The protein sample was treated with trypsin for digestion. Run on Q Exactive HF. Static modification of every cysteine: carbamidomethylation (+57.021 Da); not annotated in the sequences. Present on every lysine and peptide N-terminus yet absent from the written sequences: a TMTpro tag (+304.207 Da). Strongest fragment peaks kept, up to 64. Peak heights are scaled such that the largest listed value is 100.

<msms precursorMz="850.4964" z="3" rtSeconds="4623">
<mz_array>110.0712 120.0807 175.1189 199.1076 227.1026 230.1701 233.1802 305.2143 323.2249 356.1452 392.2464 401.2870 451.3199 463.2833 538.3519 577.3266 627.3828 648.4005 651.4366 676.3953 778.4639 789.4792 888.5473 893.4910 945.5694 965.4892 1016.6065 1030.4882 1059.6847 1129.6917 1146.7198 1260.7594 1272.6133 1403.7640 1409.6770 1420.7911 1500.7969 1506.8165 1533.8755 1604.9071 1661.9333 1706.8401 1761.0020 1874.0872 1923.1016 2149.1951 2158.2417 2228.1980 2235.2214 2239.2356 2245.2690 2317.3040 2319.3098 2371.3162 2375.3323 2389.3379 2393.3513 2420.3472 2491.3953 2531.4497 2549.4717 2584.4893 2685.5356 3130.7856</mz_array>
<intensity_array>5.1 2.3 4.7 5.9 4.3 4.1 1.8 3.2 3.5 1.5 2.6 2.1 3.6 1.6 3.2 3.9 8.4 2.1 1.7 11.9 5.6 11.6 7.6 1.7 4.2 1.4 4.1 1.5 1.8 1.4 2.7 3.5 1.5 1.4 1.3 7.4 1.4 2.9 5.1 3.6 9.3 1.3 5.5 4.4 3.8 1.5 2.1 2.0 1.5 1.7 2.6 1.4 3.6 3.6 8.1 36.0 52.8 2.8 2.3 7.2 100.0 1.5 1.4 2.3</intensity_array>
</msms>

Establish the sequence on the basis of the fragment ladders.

The precursor appears at m/z 850.4964 with charge 3+; its neutral mass is 2548.467 Da.

y ladder as read from the C-terminus, with water plus a proton (19.018) as the base:
y1 175.1189: +156.1011 = R
y3 401.2870: +226.1681 = maybe L/I + L/I
y5 627.3828: +226.0958 = a gap that could be E + P
y6 1059.6847: +432.3019 = K(+304.21)
y7 1146.7198: +87.0351 = S
y8 1260.7594: +114.0396 = N
y9 1420.7911: +160.0317 = C(+57.02)
y10 1533.8755: +113.0844 = L/I
y11 1604.9071: +71.0316 = A
y12 1661.9333: +57.0262 = G
y13 1761.0020: +99.0687 = V
y14 1874.0872: +113.0852 = L/I
y ion 2158.2417: +284.1545 = a gap that could be Q + R
Whole peptide (MH+) minus the last y ion: 391.23 = S with the terminal +304.21

b ladder as read from the N-terminus, with a proton (1.007) as the base:
b1 392.2464: +391.2391 = S with the terminal +304.21
b2 463.2833: +71.0369 = A
b ion 577.3266: +114.0433 = maybe N, or G + G
b ion 676.3953: +99.0687 = V
b ion 789.4792: +113.0839 = L/I
b ion 888.5473: +99.0681 = V
b ion 945.5694: +57.0221 = G
b ion 1016.6065: +71.0371 = A
b ion 1129.6917: +113.0852 = L/I
b ion 1403.7640: +274.0723 = a gap that could be C(+57.02) + N
b ion 1923.1016: +519.3376 = a gap that could be K(+304.21) + S
b ion 2149.1951: +226.0935 = a gap that could be E + P
From the end of the b ladder to the whole peptide (MH+, less water): 382.27 = a stretch of undetermined residues

Partial sequence: SA[114.0433 Da]VLVGALCNSK[226.0935 Da][226.1681 Da]R. L = Leu or Ile.

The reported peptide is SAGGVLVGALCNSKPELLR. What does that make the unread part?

114.0433: GG, 114.043 by calculation
226.0935: PE, 226.095 by calculation
226.1681: LL, 226.168 by calculation
The whole peptide comes to 2548.466 Da, against 2548.467 measured.

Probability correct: 0.99
Interpreted peaks:
175.1189: y1
401.2870: y3
627.3828: y5
1059.6847: y6
1146.7198: y7
1260.7594: y8
1420.7911: y9
1533.8755: y10
1604.9071: y11
1661.9333: y12
1761.0020: y13
1874.0872: y14
2158.2417: y18
392.2464: b1
463.2833: b2
577.3266: b4
676.3953: b5
789.4792: b6
888.5473: b7
945.5694: b8
1016.6065: b9
1129.6917: b10
1403.7640: b12
1923.1016: b14
2149.1951: b16
2245.2690: b17-NH3
648.4005: a5
2549.4717: parent
305.2143: intact tag